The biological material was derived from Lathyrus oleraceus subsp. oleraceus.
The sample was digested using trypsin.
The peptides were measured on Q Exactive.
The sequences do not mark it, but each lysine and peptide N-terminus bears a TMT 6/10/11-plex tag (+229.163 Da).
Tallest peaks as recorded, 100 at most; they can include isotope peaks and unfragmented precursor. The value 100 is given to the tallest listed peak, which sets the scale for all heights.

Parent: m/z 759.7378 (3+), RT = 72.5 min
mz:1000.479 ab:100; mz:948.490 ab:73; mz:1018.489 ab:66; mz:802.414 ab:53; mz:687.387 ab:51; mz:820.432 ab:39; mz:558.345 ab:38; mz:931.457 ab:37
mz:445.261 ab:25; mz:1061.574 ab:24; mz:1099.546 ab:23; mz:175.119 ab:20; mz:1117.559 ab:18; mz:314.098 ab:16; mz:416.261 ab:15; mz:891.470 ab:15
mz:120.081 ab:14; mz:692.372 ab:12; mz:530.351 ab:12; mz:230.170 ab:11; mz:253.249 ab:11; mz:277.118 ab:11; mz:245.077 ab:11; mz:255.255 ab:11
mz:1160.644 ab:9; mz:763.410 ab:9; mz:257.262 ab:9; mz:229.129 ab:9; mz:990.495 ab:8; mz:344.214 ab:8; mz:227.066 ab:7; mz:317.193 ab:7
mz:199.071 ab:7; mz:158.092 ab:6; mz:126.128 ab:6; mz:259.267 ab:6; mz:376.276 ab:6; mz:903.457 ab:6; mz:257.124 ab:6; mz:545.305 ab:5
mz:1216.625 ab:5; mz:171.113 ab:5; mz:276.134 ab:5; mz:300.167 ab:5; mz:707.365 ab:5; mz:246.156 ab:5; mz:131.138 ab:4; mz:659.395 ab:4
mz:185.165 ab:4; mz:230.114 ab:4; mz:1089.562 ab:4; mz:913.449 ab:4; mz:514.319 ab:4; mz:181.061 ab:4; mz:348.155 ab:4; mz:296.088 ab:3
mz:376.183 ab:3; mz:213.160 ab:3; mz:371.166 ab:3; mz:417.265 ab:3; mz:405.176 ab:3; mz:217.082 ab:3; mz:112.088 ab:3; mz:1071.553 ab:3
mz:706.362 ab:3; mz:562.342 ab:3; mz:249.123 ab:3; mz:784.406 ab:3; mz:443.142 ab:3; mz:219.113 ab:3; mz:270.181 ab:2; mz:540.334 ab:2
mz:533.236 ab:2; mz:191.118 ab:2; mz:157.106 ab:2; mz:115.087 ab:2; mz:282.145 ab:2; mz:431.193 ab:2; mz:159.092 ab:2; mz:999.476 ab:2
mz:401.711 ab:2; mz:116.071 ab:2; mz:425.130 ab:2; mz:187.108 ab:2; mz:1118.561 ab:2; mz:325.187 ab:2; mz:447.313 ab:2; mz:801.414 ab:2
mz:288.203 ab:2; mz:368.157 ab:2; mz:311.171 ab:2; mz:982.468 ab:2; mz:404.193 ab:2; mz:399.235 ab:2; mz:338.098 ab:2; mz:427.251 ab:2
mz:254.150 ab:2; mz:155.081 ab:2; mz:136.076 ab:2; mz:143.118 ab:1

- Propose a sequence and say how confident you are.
  NTIEDESVVLGAGAFEVAAR
Conf.: 99%

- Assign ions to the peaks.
  1000.479 -> b7-H2O+; 948.490 -> y10+; 1018.489 -> b7+; 802.414 -> b5+; 687.387 -> b4+; 820.432 -> y8+; 558.345 -> b3+; 931.457 -> b6+; 445.261 -> b2+; 1061.574 -> y11+; 1099.546 -> b8-H2O+; 175.119 -> y1+; 1117.559 -> b8+; 416.261 -> y4+; 891.470 -> y9+; 120.081 -> immonium F; 692.372 -> y6+; 530.351 -> a3+; 230.170 -> whole tag; 277.118 -> internal-FE; 245.077 -> internal-ED; 1160.644 -> y12+; 763.410 -> y7+; 229.129 -> y2-NH3+; 990.495 -> a7+; 344.214 -> b1+; 227.066 -> internal-ED-H2O; 317.193 -> y3+; 199.071 -> internal-ES-H2O; 158.092 -> y1-NH3+; 126.128 -> tag reporter; 903.457 -> a6+; 257.124 -> internal-GAGA; 545.305 -> y5+; 1216.625 -> b9+; 171.113 -> internal-LG; 276.134 -> internal-GAF; 300.167 -> y3-NH3+; 246.156 -> y2+; 131.138 -> tag reporter; 659.395 -> a4+; 185.165 -> internal-VL-CO; 1089.562 -> a8+; 913.449 -> b6-H2O+; 348.155 -> internal-AFE; 376.183 -> internal-FEV; 213.160 -> internal-VL; 417.265 -> y4+ isotope; 405.176 -> internal-GAFE; 217.082 -> internal-ES; 112.088 -> immonium R-NH3; 249.123 -> internal-FE-CO; 784.406 -> b5-H2O+; 219.113 -> internal-AF; 270.181 -> internal-VLG; 540.334 -> b3-H2O+; 191.118 -> internal-AF-CO; 401.711 -> y8-H2O++; 187.108 -> internal-SV; 1118.561 -> b8+ isotope; 399.235 -> y4-NH3+; 427.251 -> b2-H2O+; 143.118 -> internal-LG-CO

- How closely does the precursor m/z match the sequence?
  The m/z calculates to 759.7357, so the error is +2.8 ppm.

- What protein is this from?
  T-complex protein 1 subunit zeta 2 (KIW84_036264, A0A9D4Y537, Pisum sativum), residues 403 to 422.